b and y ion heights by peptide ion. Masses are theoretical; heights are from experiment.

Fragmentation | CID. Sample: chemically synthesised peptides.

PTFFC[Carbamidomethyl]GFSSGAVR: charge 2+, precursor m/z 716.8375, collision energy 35
274.187 4 y2+
345.224 3 y3+
346.176 11 b3+
362.193 1 y7++
402.246 12 y4+
470.719 5 y9++
489.278 21 y5+
493.245 13 b4+
544.253 7 y10++
576.310 49 y6+
617.787 16 y11++
653.275 19 b5+
668.311 6 y12++
710.297 1 b6+
723.378 18 y7+
780.400 97 y8+
857.365 14 b7+
940.431 100 y9+
944.397 6 b8+
1031.429 3 b9+
1087.499 68 y10+
1088.451 33 b10+
1159.488 3 b11+
1234.567 45 y11+
1258.556 8 b12+
1335.615 8 y12+

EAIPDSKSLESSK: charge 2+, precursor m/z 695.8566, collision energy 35
201.087 3 b2+
234.145 1 y2+
314.171 4 b3+
321.177 5 y3+
371.193 1 b7++
411.224 1 b4+
433.235 5 y8++
450.219 2 y4+
471.251 1 b9++
490.748 1 y9++
526.251 1 b5+
539.275 100 y10++
563.304 1 y5+
595.817 13 y11++
613.283 1 b6+
622.804 1 b12++
631.335 3 y12++
650.336 7 y6+
741.378 1 b7+
778.430 2 y7+
828.410 1 b8+
865.463 12 y8+
941.494 1 b9+
980.490 3 y9+
1070.536 3 b10+
1077.542 65 y10+
1157.568 1 b11+
1190.626 1 y11+
1244.600 1 b12+
1261.663 1 y12+

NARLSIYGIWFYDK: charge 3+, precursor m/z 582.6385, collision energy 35
186.087 1 b2+
228.140 1 b4++
262.140 7 y2+
271.656 1 b5++
286.639 1 y4++
328.198 3 b6++
342.188 1 b3+
379.679 21 y5++
409.730 18 b7++
425.203 16 y3+
436.221 16 y6++
438.240 19 b8++
455.272 3 b4+
464.732 16 y7++
494.782 79 b9++
542.305 5 b5+
546.263 41 y8++
572.271 38 y4+
587.822 3 b10++
602.805 3 y9++
646.322 1 y10++
655.389 31 b6+
661.356 22 b11++
742.888 22 b12++
758.351 100 y5+
780.914 2 y12++
800.401 20 b13++
816.433 3 y13++
818.452 15 b7+
871.435 12 y6+
875.473 31 b8+
928.456 28 y7+
988.557 22 b9+
1091.520 7 y8+
1174.637 1 b10+
1204.604 1 y9+
1321.705 1 b11+

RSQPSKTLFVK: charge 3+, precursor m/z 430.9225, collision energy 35
147.113 24 y1+
186.603 2 b3++
197.128 2 y3++
235.130 2 b4++
244.140 9 b2+
246.181 10 y2+
253.670 1 y4++
278.646 6 b5++
304.194 4 y5++
368.242 9 y6++
372.199 100 b3+
393.217 25 b7++
393.250 25 y3+
411.758 13 y7++
449.759 11 b8++
460.284 19 y8++
469.252 5 b4+
506.334 24 y4+
523.293 17 b9++
524.313 1 y9++
556.284 56 b5+
567.830 2 y10++
572.827 42 b10++
607.381 68 y5+
684.379 22 b6+
735.476 18 y6+
785.426 3 b7+
822.508 3 y7+
898.510 3 b8+
919.561 2 y8+
1045.579 1 b9+
1047.620 1 y9+
1134.652 1 y10+

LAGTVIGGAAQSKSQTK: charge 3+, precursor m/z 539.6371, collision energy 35
185.128 11 b2+
232.129 1 y4++
242.150 2 b3+
248.160 1 y2+
296.177 1 y5++
339.693 1 y6++
343.198 4 b4+
376.219 1 y3+
403.722 1 y7++
439.241 2 y8++
442.266 10 b5+
463.251 2 y4+
503.270 8 y10++
531.781 30 y11++
555.350 3 b6+
588.323 65 y12++
591.346 1 y5+
612.372 2 b7+
621.346 2 b14++
637.857 24 y13++
669.393 2 b8+
678.378 13 y6+
685.375 1 b15++
688.381 7 y14++
716.891 100 y15++
735.899 2 b16++
740.430 1 b9+
752.410 29 y16++
806.437 1 y7+
811.467 1 b10+
877.474 1 y8+
939.526 1 b11+
948.511 1 y9+
1005.532 1 y10+
1026.558 1 b12+
1062.554 1 y11+
1369.743 1 b15+
1375.754 1 y14+

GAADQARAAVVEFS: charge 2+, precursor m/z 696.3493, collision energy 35
200.103 1 b3+
253.118 15 y2+
315.130 1 b4+
371.186 1 b8++
382.161 19 y3+
406.704 2 b9++
439.740 1 y8++
443.188 1 b5+
456.238 7 b10++
475.259 3 y9++
481.229 23 y4+
505.773 16 b11++
514.226 2 b6+
539.288 1 y10++
570.294 66 b12++
580.298 15 y5+
596.801 1 y11++
632.320 1 y12++
643.828 87 b13++
651.335 3 y6+
667.839 7 y13++
670.327 6 b7+
722.372 2 y7+
741.364 5 b8+
812.401 24 b9+
878.473 3 y8+
911.469 80 b10+
949.510 3 y9+
1010.538 100 b11+
1077.569 2 y10+
1139.580 38 b12+
1192.596 1 y11+
1263.633 1 y12+
1286.649 1 b13+
1334.670 1 y13+

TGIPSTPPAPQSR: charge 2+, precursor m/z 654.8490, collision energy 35
262.151 1 y2+
272.160 1 b3+
328.180 1 y6++
369.213 1 b4+
376.706 3 y7++
390.210 1 y3+
427.230 2 y8++
456.245 1 b5+
470.746 1 y9++
487.262 4 y4+
519.272 100 y10++
557.293 14 b6+
558.299 4 y5+
575.814 3 y11++
604.325 1 y12++
752.405 32 y7+
822.436 3 b9+
853.453 2 y8+
919.488 1 b10+
940.485 2 y9+
1037.537 12 y10+
1047.547 1 b11+
1134.579 1 b12+

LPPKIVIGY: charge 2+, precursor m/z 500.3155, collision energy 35
182.081 6 y1+
211.144 21 b2+
239.103 8 y2+
275.192 1 b5++
308.197 1 b3+
324.726 1 b6++
352.187 3 y3+
381.268 1 b7++
395.247 16 y7++
409.779 4 b8++
436.292 1 b4+
443.773 87 y8++
451.255 1 y4+
549.376 1 b5+
564.339 1 y5+
648.444 7 b6+
692.434 1 y6+
761.528 14 b7+
789.487 100 y7+
818.550 6 b8+
886.540 3 y8+

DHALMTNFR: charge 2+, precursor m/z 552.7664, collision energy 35
175.119 6 y1+
219.111 1 b4++
253.093 62 b2+
269.143 1 y4++
284.631 1 b5++
322.187 5 y2+
324.130 59 b3+
335.155 1 b6++
391.205 1 y6++
392.176 1 b7++
426.723 1 y7++
436.230 8 y3+
437.214 33 b4+
465.711 9 b8++
495.253 54 y8++
537.278 37 y4+
568.255 15 b5+
668.318 75 y5+
669.302 23 b6+
781.403 100 y6+
783.345 4 b7+
852.440 92 y7+
930.414 2 b8+
989.499 1 y8+

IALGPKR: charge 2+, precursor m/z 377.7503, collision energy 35
175.119 4 y1+
185.128 25 b2+
229.148 5 y4++
285.690 100 y5++
290.694 1 b6++
298.213 3 b3+
303.214 1 y2+
321.208 66 y6++
355.234 2 b4+
400.267 14 y3+
452.287 1 b5+
457.288 49 y4+
570.372 57 y5+
580.382 1 b6+
641.409 11 y6+